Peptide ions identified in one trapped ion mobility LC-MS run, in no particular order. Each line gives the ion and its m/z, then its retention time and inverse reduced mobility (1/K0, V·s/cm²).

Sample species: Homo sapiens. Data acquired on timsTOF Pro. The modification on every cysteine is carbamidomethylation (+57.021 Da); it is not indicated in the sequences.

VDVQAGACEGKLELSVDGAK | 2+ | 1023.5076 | 50.9 min | 1.237
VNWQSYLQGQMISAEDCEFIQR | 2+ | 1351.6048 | 89.9 min | 1.344
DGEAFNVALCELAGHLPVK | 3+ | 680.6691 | 92.2 min | 0.892
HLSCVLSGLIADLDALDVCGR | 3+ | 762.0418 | 104.3 min | 0.929
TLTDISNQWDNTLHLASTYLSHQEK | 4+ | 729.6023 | 88.5 min | 0.968
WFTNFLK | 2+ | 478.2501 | 69.9 min | 0.833
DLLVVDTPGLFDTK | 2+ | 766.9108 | 87.4 min | 1.067
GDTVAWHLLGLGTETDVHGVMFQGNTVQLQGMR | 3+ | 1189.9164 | 88.8 min | 1.219
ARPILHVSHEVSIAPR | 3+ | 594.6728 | 34.1 min | 0.912
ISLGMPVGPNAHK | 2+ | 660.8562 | 44.7 min | 0.997
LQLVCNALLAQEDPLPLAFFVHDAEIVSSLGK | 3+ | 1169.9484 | 111.1 min | 1.157
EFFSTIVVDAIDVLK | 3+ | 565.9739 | 109.7 min | 0.856
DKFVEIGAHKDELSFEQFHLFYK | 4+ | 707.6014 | 71.6 min | 0.942
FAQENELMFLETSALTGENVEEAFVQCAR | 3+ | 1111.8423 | 105.6 min | 1.112
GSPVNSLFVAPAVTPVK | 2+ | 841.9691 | 73.6 min | 1.084
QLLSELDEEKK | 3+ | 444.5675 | 37.7 min | 0.763
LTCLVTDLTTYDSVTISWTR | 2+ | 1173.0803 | 97.1 min | 1.272
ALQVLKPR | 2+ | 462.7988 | 26.1 min | 0.842
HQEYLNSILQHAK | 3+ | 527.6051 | 42.0 min | 0.837
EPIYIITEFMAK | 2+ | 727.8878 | 90.3 min | 1.030
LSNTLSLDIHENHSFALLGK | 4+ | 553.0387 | 67.0 min | 0.897
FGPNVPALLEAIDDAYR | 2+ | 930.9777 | 103.5 min | 1.144
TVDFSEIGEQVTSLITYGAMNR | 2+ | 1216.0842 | 106.6 min | 1.309
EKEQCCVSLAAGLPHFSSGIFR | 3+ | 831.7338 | 71.5 min | 1.069
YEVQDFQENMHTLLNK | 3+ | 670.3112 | 65.9 min | 0.936
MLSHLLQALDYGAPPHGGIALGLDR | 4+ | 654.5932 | 82.0 min | 0.940
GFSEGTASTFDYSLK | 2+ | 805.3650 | 58.3 min | 1.069
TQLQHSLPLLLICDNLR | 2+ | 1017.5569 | 81.6 min | 1.238
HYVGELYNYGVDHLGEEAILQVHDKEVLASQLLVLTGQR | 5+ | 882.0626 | 98.0 min | 1.114
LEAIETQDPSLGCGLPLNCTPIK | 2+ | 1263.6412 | 77.3 min | 1.307
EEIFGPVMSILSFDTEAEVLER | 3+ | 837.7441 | 110.0 min | 1.039
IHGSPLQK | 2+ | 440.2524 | 12.2 min | 0.805
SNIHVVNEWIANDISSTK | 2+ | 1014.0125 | 60.9 min | 1.187
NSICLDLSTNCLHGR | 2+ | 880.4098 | 51.2 min | 1.147
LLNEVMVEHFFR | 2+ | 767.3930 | 73.6 min | 1.076
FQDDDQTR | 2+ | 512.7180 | 12.8 min | 0.840
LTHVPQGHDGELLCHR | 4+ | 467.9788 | 27.2 min | 0.799
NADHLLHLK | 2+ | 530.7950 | 25.5 min | 0.893
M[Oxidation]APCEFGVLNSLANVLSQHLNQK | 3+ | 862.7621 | 99.4 min | 1.095
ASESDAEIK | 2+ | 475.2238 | 13.6 min | 0.807
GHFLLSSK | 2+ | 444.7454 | 25.4 min | 0.813
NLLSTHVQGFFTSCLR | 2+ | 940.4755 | 71.6 min | 1.179
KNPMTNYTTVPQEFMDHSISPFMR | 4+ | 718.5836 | 78.8 min | 0.965
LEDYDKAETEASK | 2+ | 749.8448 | 24.3 min | 1.014
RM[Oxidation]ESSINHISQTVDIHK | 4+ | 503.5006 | 29.8 min | 0.788
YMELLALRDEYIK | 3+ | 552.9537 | 71.6 min | 0.897
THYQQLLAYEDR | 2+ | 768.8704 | 41.4 min | 1.048
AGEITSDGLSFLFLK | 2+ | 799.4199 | 93.9 min | 1.071
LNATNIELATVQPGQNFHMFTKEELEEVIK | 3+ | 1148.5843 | 85.6 min | 1.167
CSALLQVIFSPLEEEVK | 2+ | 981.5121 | 114.8 min | 1.200
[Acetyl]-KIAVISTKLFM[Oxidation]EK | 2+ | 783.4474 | 61.8 min | 1.156
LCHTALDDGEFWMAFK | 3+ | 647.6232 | 78.7 min | 0.874